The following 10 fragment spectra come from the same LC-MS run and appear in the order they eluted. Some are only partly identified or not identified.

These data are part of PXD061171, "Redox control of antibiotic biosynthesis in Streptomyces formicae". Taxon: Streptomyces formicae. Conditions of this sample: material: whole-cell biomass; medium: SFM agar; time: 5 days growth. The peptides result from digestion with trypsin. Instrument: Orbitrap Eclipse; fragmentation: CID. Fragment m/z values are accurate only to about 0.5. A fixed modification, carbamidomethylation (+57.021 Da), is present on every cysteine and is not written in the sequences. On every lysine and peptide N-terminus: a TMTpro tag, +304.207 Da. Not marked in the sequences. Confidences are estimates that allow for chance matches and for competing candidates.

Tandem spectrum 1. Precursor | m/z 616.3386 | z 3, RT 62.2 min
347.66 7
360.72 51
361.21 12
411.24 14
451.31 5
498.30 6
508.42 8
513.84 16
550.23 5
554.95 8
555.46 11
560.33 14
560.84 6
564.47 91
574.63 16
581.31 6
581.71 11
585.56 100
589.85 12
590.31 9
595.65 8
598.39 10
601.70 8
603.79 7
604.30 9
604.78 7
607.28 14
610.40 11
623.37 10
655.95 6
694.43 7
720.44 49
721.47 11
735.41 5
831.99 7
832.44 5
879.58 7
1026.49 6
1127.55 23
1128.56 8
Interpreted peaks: y1 451.31 | y2 508.42 | y3 623.37 | y4 720.44 | y4 2+ 360.72 | y5 2+ 411.24 | b4 735.41 | b6 879.58 | b7 1026.49 | b8 1127.55 | b8 2+ 564.47 | b8-H2O 2+ 555.46 | b9-H2O 2+ 603.79 | prec-H2O 3+ 610.40 | b8 iso1 1128.56
Best hit: TETVSGFTPDGK, 99%
Theoretical neutral mass: 1845.9969 Da
Residues the ladder does not order: T1-V4, S5-G6

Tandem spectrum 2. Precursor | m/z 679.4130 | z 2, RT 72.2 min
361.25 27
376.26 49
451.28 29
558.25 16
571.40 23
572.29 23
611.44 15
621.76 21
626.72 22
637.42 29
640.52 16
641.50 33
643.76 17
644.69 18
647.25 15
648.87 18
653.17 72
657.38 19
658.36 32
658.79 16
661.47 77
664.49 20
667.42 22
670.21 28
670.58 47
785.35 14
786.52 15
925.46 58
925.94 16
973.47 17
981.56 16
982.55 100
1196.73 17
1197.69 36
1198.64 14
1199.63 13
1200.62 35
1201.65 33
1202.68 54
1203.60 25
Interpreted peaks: none made
Best hit: unassigned

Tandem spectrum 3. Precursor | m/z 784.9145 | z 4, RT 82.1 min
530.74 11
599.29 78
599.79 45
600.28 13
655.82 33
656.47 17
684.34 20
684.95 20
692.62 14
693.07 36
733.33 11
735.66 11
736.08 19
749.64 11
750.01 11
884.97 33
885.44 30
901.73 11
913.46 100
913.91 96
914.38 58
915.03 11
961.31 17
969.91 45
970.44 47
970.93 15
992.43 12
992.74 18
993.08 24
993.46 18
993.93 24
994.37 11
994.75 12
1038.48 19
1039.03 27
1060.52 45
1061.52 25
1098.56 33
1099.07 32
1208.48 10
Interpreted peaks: none made
Best hit: unknown

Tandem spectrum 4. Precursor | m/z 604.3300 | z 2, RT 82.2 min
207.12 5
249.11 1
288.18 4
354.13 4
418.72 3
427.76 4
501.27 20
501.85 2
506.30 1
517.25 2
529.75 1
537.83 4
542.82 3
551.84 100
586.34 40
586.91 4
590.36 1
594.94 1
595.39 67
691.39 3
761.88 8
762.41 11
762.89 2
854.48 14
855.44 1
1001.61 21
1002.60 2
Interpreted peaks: none made
Best hit: unassigned

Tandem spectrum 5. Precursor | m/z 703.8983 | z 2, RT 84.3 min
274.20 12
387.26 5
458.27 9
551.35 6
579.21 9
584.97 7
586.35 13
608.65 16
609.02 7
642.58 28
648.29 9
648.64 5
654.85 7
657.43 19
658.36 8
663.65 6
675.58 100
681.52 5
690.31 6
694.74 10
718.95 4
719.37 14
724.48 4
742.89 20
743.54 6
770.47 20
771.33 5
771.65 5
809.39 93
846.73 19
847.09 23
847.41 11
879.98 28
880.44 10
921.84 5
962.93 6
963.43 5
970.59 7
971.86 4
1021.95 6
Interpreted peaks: none made
Best hit: no reliable match

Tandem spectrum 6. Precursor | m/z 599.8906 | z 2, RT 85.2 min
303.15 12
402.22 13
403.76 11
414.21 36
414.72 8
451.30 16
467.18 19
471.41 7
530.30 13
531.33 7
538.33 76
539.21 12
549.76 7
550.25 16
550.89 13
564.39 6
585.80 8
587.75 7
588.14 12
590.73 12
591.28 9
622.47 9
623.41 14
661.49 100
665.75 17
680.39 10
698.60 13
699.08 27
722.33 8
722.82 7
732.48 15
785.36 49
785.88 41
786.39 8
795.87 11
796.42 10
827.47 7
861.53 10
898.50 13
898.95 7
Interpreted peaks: none made
Best hit: no peptide assigned

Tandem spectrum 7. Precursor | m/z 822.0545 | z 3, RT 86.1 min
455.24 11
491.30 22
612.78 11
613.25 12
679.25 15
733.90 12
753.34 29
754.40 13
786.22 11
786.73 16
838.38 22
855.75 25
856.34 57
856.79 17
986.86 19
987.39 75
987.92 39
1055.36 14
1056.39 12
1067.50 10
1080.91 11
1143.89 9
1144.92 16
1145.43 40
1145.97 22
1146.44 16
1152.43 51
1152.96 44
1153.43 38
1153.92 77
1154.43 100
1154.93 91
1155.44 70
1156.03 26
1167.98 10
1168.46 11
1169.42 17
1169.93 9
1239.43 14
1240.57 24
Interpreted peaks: none made
Best hit: unknown

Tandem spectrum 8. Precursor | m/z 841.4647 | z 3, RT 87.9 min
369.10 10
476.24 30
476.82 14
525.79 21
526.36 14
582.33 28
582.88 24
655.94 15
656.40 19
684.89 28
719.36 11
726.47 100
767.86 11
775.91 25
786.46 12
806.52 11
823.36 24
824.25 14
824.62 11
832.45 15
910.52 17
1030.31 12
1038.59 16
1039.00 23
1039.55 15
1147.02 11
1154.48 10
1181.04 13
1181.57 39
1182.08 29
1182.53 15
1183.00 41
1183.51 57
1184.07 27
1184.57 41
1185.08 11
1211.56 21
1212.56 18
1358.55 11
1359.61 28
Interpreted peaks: none made
Best hit: unassigned

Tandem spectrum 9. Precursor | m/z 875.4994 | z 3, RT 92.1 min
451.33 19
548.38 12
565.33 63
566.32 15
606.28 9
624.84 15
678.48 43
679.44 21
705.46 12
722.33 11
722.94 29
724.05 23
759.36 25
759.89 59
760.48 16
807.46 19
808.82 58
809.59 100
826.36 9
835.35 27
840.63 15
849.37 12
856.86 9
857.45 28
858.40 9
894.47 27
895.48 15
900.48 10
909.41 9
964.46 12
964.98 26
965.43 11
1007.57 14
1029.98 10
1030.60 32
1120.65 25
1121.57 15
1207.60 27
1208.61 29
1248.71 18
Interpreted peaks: none made
Best hit: unassigned

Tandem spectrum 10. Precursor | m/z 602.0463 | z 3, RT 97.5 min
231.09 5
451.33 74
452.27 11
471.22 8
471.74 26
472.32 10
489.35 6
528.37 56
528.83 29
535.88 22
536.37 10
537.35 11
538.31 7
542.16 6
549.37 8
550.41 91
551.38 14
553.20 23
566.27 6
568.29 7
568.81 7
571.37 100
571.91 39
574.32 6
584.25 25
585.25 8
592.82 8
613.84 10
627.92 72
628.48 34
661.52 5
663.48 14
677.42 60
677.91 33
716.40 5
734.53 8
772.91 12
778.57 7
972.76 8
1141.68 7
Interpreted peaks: y1 451.33 | y3 663.48 | y4 734.53 | b7 2+ 471.74 | b8 2+ 535.88 | b9 1141.68 | b9 2+ 571.37 | b11 2+ 677.42 | y4-H2O 716.40 | y1 iso1 452.27
Best hit: VPAAAAREAVLK, 30%; VPAAAAREALVK, 15%